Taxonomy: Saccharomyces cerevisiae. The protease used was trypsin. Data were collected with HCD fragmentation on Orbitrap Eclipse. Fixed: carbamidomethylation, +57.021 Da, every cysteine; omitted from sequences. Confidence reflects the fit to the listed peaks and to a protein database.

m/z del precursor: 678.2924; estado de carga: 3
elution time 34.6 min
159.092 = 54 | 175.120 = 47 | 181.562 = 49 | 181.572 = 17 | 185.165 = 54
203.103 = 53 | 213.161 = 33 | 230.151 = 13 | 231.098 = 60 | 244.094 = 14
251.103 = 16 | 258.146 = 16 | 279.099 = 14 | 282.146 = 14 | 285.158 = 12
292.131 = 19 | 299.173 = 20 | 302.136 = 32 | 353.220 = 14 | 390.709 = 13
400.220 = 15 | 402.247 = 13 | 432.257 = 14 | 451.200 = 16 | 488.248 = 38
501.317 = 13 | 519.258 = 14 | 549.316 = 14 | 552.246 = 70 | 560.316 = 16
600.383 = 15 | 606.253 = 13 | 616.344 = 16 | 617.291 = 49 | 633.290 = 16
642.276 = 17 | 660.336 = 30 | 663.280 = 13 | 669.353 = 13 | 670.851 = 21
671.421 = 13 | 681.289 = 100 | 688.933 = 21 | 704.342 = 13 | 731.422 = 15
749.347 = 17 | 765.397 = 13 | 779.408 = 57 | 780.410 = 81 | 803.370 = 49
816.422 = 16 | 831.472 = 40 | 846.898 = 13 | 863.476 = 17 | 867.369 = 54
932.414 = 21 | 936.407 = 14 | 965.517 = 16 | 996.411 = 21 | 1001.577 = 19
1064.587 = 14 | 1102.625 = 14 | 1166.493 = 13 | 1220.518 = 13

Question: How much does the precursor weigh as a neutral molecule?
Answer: (m/z − 1.00728) × 3 = 2031.855 Da.

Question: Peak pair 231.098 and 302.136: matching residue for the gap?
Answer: A gap of 71.038 fits alanine (A), residue mass 71.037.

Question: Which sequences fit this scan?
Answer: TEAYNK[Acetyl]SSNEWETM[Oxidation]ER
Assignment confidence: 0.99
Alternative assignments: n/a

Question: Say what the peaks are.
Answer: 159.092 = imm(W) | 175.120 = y1 | 203.103 = a2 | 231.098 = b2 | 302.136 = b3 | 451.200 = y3 | 488.248 = y4-CH4SO | 519.258 = int AYNK[Acetyl] | 552.246 = y4 | 617.291 = y5-CH4SO | 663.280 = y5-H2O | 681.289 = y5 | 749.347 = b6 | 803.370 = y6-CH4SO | 867.369 = y6 | 932.414 = y7-CH4SO | 996.411 = y7 | 1166.493 = b10 | 1220.518 = y10-CH4SO